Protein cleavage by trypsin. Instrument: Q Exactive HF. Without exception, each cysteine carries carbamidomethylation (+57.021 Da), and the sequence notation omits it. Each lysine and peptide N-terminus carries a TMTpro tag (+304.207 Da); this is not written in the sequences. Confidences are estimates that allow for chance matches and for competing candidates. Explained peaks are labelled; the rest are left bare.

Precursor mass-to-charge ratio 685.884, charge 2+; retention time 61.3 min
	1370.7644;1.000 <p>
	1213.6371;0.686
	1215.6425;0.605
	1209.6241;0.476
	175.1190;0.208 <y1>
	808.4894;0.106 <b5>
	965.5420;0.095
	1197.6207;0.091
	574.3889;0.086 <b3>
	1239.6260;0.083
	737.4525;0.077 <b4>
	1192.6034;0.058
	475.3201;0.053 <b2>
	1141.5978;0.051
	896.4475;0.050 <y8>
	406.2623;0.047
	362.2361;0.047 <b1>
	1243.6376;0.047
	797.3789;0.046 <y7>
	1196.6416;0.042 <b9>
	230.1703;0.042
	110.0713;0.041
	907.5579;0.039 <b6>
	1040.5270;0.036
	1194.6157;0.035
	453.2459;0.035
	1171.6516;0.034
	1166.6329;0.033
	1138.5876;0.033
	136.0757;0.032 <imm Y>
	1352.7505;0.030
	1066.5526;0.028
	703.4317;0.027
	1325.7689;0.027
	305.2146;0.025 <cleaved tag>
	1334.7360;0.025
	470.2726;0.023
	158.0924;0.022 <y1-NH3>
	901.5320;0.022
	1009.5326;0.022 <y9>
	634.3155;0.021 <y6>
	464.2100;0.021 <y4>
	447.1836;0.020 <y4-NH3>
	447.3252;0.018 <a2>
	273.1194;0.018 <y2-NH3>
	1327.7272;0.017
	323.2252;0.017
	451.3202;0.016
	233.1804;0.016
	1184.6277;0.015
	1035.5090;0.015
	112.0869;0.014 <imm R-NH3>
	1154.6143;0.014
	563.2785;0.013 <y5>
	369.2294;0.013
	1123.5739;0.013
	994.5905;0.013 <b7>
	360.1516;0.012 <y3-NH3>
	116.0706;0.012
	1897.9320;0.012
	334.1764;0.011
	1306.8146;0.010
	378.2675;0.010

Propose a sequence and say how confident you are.
GIVYAVSSDR (99%)

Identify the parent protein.
Neuronal migration protein doublecortin (Dcx, Q9ESI7), residues 67 to 76.

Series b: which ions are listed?
b1, b2, b3, b4, b5, b6, b7 and b9.

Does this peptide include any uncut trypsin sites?
Zero missed sites.